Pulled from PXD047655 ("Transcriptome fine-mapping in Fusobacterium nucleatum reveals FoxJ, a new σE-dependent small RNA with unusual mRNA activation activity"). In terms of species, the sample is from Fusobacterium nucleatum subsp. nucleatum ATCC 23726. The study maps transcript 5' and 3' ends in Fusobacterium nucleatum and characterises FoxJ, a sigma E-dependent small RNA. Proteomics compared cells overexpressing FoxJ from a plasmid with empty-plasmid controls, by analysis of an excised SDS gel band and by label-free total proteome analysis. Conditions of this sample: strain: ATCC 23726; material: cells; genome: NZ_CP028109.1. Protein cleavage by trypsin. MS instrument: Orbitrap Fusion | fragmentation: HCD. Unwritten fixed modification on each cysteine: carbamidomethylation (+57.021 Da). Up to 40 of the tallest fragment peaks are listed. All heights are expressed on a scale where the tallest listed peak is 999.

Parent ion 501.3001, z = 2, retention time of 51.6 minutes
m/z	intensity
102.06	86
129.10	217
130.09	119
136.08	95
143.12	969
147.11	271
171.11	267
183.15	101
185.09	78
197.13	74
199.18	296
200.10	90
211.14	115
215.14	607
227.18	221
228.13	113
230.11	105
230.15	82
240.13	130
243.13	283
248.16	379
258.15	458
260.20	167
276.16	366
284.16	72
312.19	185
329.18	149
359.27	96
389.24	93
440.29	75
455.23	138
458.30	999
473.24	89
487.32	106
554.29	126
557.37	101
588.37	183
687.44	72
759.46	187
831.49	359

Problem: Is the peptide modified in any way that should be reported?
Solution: No modification to report.

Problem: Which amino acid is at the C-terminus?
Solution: The residue is lysine (K).

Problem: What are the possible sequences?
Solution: AVGSVTGAVIK
Estimated probability: 90%
Other candidates: n/a

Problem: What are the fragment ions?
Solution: a2 143.12; internal VTG 258.15; y9 831.49; y1 147.11; b2 171.11; y1-H2O 129.10; y6 588.37; y2 260.20; internal VTGA 329.18; internal VTG-H2O 240.13; b7-H2O 554.29; y1-NH3 130.09; b3 228.13; y5 487.32; internal TGA 230.11; y3 359.27; y7 687.44

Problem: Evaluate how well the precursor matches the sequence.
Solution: Calculated m/z: 501.3031; error: -6.0 ppm.